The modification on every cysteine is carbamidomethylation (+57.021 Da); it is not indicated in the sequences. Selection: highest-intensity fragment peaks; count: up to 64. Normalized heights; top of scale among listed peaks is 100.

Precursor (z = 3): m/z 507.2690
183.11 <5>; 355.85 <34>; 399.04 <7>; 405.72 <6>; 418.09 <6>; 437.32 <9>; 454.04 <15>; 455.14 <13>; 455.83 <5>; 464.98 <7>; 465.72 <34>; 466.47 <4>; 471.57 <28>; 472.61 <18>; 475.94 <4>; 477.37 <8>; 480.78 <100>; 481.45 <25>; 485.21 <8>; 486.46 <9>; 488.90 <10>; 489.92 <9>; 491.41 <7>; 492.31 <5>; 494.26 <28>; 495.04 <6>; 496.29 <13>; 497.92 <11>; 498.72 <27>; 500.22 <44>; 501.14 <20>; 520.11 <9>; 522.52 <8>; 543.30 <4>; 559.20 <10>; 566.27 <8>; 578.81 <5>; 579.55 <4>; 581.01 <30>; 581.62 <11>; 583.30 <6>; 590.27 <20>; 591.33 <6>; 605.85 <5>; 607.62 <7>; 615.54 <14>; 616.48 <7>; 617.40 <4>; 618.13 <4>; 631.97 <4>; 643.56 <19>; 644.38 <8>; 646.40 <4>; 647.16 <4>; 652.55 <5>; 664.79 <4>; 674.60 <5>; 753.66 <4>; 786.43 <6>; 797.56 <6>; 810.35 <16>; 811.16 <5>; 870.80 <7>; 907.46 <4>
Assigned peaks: 355.85 (y6 2+), 405.72 (b7 2+), 437.32 (y7 2+), 454.04 (b8 2+), 465.72 (y8 2+), 477.37 (b4), 500.22 (y4), 522.52 (y9 2+), 559.20 (b10 2+), 578.81 (y10 2+), 590.27 (b5), 591.33 (b5 13C), 643.56 (y11 2+), 647.16 (b6), 810.35 (b7), 811.16 (b7 13C), 907.46 (b8)
Peptide: AYEILGYPLPNNR (0.99)
Modified residues: none | Formula: C70H106N18O20 | Matched intensity: 31% | Cleavages seen: 9 of 12 | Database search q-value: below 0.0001 | Protein: Ig-like domain-containing protein (PTZ04_20525, A0ABT5UUK4) | Location: 74-86 | Species: Eubacterium limosum | Observed mass: 1518.785 Da

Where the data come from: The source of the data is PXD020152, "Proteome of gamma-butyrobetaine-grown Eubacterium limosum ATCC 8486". The material is from Eubacterium limosum. Proteolysis was carried out with trypsin. The data come from Orbitrap Fusion. Low-resolution MS/MS; allow 0.5 m/z on fragment masses.